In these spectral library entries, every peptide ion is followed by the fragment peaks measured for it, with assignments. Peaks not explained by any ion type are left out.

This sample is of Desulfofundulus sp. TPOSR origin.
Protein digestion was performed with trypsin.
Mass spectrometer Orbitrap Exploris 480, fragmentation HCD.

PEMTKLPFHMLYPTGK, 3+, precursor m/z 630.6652
102.056	12	imm(E)
104.053	10	imm(M)
110.072	30	imm(H)
120.082	14	imm(F)
129.103	80	y1-H2O
130.087	15	y1-NH3
136.077	12	imm(Y)
147.114	20	y1
186.126	12	y2-H2O
199.109	99	a2
204.135	37	y2
227.104	100	b2
230.151	19	int TK
233.097	10	int MT
305.183	17	y3
358.145	20	b3
361.193	9	int MTK
382.195	9	int HML
384.224	9	y4-H2O
402.236	92	y4
473.747	28	y8++
541.279	22	b9++
565.300	32	y5
587.289	10	b5
595.806	31	y10++
598.315	12	y15+++
606.803	23	b10++
624.655	11	precursor-H2O+++
626.319	17	int PFHML
652.349	22	y11++
663.341	27	b11++
678.386	32	y6
682.360	9	b6-H2O
700.371	20	b6
716.402	15	y12++
744.877	16	b12++
766.919	23	y13++
789.376	28	int PFHMLY
809.425	46	y7
832.441	45	y14++
896.970	30	y15++
946.489	23	y8
1190.609	84	y10
1303.697	15	y11
ID confidence: 0.99